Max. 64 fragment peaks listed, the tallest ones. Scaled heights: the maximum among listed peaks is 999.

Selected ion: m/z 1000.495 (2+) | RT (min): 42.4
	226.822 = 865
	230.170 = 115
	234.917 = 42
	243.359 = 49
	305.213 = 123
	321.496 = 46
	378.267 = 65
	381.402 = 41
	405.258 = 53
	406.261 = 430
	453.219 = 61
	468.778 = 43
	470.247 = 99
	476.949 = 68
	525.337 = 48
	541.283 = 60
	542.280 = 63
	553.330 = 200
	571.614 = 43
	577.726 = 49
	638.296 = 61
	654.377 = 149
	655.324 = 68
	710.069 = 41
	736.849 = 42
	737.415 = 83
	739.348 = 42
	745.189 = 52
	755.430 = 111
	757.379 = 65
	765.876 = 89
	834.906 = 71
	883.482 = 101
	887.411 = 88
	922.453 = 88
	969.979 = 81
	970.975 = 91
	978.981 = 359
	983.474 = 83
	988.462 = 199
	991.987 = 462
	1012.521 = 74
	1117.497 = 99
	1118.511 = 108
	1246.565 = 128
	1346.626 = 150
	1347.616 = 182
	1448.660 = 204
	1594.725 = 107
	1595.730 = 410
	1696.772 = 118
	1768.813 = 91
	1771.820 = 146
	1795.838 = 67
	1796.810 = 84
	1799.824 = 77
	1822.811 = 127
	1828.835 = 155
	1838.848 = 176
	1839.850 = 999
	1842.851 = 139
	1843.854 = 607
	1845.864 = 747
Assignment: [+304.2071]-TFTTQETMTNAHSAR
Confidence in the match: secure, 99%
Modifications: a TMTpro tag on the N-terminus; Intensity explained: 27%; Bonds covered: 10 of 14; Neutral mass: 1998.975 Da
Peaks accounted for: 305.213: whole tag; 378.267: a1; 406.261: b1; 453.219: y4-NH3; 470.247: y4; 525.337: a2; 541.283: y5; 553.330: b2; 638.296: y6-NH3; 654.377: b3; 655.324: y6; 737.415: b4-H2O; 739.348: y7-NH3; 755.430: b4; 883.482: b5; 887.411: y8; 988.462: y9; 991.987: precursor-NH3 2+; 1012.521: b6; 1117.497: y10; 1594.725: y14

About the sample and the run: The digesting enzyme was trypsin. The instrument used was Orbitrap Fusion Lumos.